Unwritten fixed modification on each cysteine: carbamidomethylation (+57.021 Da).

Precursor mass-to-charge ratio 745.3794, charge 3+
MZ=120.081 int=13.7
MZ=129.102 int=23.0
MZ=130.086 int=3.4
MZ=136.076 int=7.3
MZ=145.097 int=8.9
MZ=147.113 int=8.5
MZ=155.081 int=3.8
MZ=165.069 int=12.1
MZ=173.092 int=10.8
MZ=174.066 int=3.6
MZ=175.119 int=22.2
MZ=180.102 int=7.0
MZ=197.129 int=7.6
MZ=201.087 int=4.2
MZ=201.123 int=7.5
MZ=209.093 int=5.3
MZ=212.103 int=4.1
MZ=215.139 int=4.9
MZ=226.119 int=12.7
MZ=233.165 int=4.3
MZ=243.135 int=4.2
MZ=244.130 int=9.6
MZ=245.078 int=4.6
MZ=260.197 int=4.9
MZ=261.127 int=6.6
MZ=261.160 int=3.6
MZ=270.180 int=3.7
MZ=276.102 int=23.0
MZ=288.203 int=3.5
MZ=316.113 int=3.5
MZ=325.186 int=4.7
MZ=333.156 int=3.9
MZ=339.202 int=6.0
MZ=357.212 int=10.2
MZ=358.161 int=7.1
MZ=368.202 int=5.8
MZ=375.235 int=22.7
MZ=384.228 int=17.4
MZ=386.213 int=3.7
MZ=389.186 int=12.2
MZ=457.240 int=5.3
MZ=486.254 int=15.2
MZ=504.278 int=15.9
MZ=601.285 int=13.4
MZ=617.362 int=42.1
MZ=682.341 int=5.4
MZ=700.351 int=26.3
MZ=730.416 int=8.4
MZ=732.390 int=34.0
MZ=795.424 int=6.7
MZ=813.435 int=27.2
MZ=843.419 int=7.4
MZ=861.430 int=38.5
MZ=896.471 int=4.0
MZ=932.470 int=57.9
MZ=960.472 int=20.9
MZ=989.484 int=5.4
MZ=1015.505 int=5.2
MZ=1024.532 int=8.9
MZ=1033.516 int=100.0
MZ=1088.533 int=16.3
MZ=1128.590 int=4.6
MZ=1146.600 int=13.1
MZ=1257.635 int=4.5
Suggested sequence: DKLEDVIM[Oxidation]QLTAEDLESIR
P(correct): 99%
Next best: none in contention
PTMs: oxidation on M8
Formula: C94H160N24O36S
Calculated mass: 2233.1148 Da
Precursor mass error: +0.7 ppm
Cleavages seen: 17 of 18
Precursor neutral mass: 2233.116 Da
Labelled peaks:
ion	m/z
int. TA-CO	145.097
int. TA-H2O	155.081
int. TA	173.092
y1	175.119
int. LT-H2O	197.129
int. AE	201.087
int. SI	201.123
int. LT	215.139
b2-H2O	226.119
int. LE	243.135
b2	244.130
int. ED	245.078
int. IM[Oxidation]	261.127
int. M[Oxidation]Q	276.102
y2	288.203
int. AED	316.113
b3-H2O	339.202
b3	357.212
int. LED	358.161
y3	375.235
int. IM[Oxidation]Q	389.186
b4	486.254
y4	504.278
b5	601.285
y5	617.362
b6-H2O	682.341
b6	700.351
y6	732.390
b7-H2O	795.424
b7	813.435
y7-H2O	843.419
y7	861.430
b8-CH4SO	896.471
y8	932.470
b8	960.472
y9-H2O	1015.505
b9-CH4SO	1024.532
y9	1033.516
b9	1088.533
y10-H2O	1128.590
y10	1146.600
y11-NH3	1257.635

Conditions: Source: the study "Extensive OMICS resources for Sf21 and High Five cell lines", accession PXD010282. The study's record names Spodoptera frugiperda and Trichoplusia ni. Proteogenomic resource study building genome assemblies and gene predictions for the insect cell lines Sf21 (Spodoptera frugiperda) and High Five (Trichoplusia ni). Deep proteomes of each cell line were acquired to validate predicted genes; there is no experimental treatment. The sample: strain: Sf21; material: cells; extract: tryptic peptides, high pH reversed-phase prefractionated; method: MaxQuant Andromeda peak list, HCD FTMS. Protease: trypsin. Processing: isotope clusters collapsed and converted to charge 1; other peaks left as measured.